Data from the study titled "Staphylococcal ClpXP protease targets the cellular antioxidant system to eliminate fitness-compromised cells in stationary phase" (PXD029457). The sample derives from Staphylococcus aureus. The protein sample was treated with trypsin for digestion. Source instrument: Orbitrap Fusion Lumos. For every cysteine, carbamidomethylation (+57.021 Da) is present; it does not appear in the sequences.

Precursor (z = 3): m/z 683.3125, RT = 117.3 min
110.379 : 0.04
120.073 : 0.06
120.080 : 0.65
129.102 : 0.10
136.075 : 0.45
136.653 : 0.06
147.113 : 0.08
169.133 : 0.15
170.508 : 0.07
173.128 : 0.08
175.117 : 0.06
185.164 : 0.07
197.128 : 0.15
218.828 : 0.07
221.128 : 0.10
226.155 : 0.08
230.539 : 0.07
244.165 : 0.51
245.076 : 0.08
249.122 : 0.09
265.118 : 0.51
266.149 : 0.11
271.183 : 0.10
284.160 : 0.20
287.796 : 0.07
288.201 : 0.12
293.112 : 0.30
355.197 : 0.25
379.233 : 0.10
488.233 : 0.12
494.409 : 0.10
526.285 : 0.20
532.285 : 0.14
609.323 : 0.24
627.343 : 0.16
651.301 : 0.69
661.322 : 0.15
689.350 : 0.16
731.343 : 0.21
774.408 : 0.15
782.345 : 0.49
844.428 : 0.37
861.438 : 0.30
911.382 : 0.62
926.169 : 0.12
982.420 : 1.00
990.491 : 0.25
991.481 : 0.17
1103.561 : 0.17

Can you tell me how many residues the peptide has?
The peptide has 17 residues.

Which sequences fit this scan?
YEPVSLETFAEMYDEPK (firm)

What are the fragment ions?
[(120.080, "imm. F"), (129.102, "y1-H2O"), (136.075, "imm. Y"), (147.113, "y1"), (169.133, "PV-CO internal"), (197.128, "PV internal"), (221.128, "TF-CO internal"), (226.155, "y2-H2O"), (244.165, "y2"), (245.076, "DE internal"), (249.122, "TF internal"), (265.118, "a2"), (266.149, "PVS-H2O internal"), (284.160, "PVS internal"), (293.112, "b2"), (355.197, "y3-H2O"), (488.233, "y4"), (526.285, "PVSLE internal"), (651.301, "y5"), (689.350, "b6"), (782.345, "y6"), (911.382, "y7"), (982.420, "y8")]